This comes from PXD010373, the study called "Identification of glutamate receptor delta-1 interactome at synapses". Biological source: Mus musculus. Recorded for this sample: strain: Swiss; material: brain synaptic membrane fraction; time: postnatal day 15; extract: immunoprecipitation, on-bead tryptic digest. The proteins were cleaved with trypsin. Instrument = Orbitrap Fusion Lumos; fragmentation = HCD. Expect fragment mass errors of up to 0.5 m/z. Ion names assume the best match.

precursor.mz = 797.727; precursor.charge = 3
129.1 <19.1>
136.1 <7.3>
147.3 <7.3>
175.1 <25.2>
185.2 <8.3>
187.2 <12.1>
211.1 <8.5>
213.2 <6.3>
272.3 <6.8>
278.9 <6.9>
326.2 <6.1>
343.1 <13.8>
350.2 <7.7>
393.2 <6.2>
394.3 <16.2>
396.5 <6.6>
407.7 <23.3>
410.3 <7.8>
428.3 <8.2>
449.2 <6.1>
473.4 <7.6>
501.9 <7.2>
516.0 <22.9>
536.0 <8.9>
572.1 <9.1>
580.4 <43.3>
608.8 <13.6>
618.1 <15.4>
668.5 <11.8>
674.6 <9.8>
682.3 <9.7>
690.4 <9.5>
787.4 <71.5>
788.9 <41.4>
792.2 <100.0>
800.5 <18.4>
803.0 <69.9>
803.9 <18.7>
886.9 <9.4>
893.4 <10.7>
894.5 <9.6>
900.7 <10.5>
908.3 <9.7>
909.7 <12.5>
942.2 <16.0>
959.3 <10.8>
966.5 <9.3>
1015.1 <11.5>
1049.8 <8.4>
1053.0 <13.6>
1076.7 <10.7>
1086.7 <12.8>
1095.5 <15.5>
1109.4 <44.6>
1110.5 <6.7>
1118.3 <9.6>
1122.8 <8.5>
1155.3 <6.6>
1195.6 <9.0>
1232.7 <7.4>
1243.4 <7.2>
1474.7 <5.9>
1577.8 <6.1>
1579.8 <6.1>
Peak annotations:
  175.1 y1 +R
  690.4 y6
  787.4 y7 +P
  394.3 y7²⁺
  900.7 y8 +I
  1232.7 y11 +GFQ
  1577.8 y14 +SEE
  278.9 b4²⁺
  343.1 b5²⁺ +E
  407.7 b6²⁺ +E
  516.0 b8²⁺ +SE
  580.4 b9²⁺ +E
  608.8 b10²⁺ +G
  682.3 b11²⁺ +F
  803.0 b13²⁺ +QI
  886.9 b15²⁺ +PA
  1109.4 b19²⁺
  909.7 y16-H2O²⁺
  1474.7 b12-NH3
Assignment: GWRREESEEGFQIPATITER
Posterior probability: 99%
Formula: C103H159N31O35; Calculated mass: 2390.1615 Da; Matched intensity: 43%; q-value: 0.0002; Species: Mus musculus; Order not fixed by the main ion series: G1-R4, S7-E8, T16-E19